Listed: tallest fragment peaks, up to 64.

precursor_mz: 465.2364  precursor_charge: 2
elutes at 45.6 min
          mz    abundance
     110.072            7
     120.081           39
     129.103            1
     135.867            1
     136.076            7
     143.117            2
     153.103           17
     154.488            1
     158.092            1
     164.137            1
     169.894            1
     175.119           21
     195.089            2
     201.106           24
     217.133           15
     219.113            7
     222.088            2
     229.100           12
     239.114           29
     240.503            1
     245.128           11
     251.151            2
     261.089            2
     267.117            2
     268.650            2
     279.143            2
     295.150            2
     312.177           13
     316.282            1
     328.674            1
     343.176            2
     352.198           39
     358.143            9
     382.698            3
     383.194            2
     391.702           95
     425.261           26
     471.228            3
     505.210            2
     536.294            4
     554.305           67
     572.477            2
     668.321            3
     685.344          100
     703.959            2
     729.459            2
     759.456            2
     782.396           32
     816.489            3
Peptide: FPMELHR
Assignment confidence: 0.99
Modifications: none
Elemental formula: C42H64N12O10S
Theoretical neutral mass: 928.4589 Da
Precursor error: -0.7 ppm
Explained intensity: 79%
Backbone bonds with an ion: 6 of 6
Protein: Heme oxygenase 2 (HMOX2, P30519)
Location: 99-105
Order not shown by the fragments: none
Assigned peaks: 110.072 is imm H, 120.081 is imm F, 158.092 is y1-NH3, 175.119 is y1, 201.106 is int(PM-CO), 217.133 is a2, 229.100 is int(PM), 245.128 is b2, 251.151 is int(LH), 261.089 is int(ME), 268.650 is y4-H2O^2, 295.150 is y2-NH3, 312.177 is y2, 343.176 is y5^2, 358.143 is int(PME), 382.698 is y6-H2O^2, 391.702 is y6^2, 425.261 is y3, 471.228 is int(PMEL), 505.210 is b4, 536.294 is y4-H2O, 554.305 is y4, 668.321 is y5-NH3, 685.344 is y5, 782.396 is y6

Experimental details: Derived from Homo sapiens. How were the ions fragmented? By HCD.